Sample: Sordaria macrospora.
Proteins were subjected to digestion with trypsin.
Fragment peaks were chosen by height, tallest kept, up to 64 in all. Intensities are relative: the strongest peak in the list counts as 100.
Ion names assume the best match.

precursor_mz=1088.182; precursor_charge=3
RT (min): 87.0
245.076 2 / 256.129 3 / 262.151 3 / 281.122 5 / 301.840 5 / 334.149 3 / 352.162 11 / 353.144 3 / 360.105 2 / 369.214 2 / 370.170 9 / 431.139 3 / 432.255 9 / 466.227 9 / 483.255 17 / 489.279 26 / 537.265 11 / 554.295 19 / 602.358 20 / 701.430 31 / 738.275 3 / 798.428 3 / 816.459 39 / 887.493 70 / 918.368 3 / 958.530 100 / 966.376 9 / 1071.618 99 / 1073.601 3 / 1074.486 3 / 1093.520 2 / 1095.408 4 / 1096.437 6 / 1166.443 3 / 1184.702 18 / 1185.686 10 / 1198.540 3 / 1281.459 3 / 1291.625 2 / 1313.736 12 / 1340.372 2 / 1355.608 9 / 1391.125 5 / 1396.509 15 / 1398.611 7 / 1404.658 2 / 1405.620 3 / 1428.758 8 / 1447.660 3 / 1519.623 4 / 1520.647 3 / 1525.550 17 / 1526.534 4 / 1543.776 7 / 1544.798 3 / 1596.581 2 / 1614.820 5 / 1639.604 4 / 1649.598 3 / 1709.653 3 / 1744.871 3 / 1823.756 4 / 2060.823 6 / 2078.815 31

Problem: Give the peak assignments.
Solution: internal-DE at 245.076, internal-PSA at 256.129, y_2 at 262.151, b_3-H2O at 281.122, b_4-H2O at 352.162, b_4-NH3 at 353.144, internal-DDE at 360.105, internal-PSAL at 369.214, b_4 at 370.170, internal-DEAD at 431.139, y_4 at 432.255, b_5-NH3 at 466.227, b_5 at 483.255, y_5 at 489.279, b_6-NH3 at 537.265, b_6 at 554.295, y_6 at 602.358, y_7 at 701.430, y_8 at 816.459, y_9 at 887.493, y_10 at 958.530, y_11 at 1071.618, y_12 at 1184.702, y_13 at 1313.736, b_14 at 1404.658, y_14 at 1428.758, y_15 at 1543.776, y_16 at 1614.820, b_20-H2O at 2060.823, b_20 at 2078.815

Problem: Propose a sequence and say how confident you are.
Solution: NPSALAPSAHDDDLDEADDEILAADVIGGLSR
Est. probability: 99%

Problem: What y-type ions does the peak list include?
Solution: y2, y4, y5, y6, y7, y8, y9, y10, y11, y12, y13, y14, y15 and y16.

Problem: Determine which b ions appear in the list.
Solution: b4, b5, b6, b14 and b20.